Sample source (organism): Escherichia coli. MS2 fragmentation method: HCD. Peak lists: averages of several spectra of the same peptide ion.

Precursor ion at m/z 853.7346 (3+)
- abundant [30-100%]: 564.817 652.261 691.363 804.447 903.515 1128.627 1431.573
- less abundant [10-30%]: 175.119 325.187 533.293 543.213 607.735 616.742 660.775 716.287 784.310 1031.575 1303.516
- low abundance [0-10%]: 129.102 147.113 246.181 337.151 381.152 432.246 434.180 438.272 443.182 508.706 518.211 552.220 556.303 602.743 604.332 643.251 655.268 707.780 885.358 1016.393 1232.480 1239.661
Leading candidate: NEHHHETMSEAQPQVISATGEVK (near certain)
Mods: none
Formula: C106H167N33O39S
Theoretical neutral mass: 2558.1820 Da
Matched intensity: 94%
Backbone bonds with an ion: 19 of 22
Peak assignments:
y1-H2O	129.102
y1	147.113
y2	246.181
int(PQV)	325.187
b3	381.152
y4	432.246
b7-H2O++	434.180
int(PQVI)	438.272
b7++	443.182
b8++	508.706
b4	518.211
y5	533.293
b9-H2O++	543.213
b9++	552.220
y11-NH3++	556.303
y11++	564.817
y6	604.332
b10-H2O++	607.735
b10++	616.742
b11-H2O++	643.251
b11++	652.261
b5	655.268
y7	691.363
b12-NH3++	707.780
b12++	716.287
b6	784.310
y8	804.447
b7	885.358
y9	903.515
b8	1016.393
y10	1031.575
y11	1128.627
b10	1232.480
y12-NH3	1239.661
b11	1303.516
b12	1431.573